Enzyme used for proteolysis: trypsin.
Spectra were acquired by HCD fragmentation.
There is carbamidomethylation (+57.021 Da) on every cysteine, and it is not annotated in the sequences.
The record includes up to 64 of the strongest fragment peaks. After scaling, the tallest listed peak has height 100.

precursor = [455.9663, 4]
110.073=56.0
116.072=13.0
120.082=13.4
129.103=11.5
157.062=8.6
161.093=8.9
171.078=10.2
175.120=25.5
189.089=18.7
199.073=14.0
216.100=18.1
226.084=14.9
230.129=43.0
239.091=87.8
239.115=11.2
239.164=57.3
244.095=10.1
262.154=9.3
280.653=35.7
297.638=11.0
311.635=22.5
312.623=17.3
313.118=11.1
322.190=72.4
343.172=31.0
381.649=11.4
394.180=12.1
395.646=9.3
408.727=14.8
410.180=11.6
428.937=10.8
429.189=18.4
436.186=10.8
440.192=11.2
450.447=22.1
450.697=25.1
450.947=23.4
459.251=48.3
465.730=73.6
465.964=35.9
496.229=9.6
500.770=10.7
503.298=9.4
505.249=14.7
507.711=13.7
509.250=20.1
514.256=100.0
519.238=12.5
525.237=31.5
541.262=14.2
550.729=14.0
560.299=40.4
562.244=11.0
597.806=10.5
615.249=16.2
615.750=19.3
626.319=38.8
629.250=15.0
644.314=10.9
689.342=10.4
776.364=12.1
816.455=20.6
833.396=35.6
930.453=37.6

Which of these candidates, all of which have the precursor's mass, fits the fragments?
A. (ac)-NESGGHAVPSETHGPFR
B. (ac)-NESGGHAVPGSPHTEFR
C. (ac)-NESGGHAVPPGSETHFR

Candidate C.

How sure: 98%
Peak assignments:
110.073 → immonium H
120.082 → immonium F
157.062 → b1
175.120 → y1
230.129 → y3^2
239.115 → internal-TH
280.653 → y4^2
312.623 → b6^2
322.190 → y2
343.172 → y9^3
459.251 → y3
465.730 → y8^2
505.249 → y9-18^2
514.256 → y9^2
560.299 → y4
689.342 → y5
833.396 → y7
930.453 → y8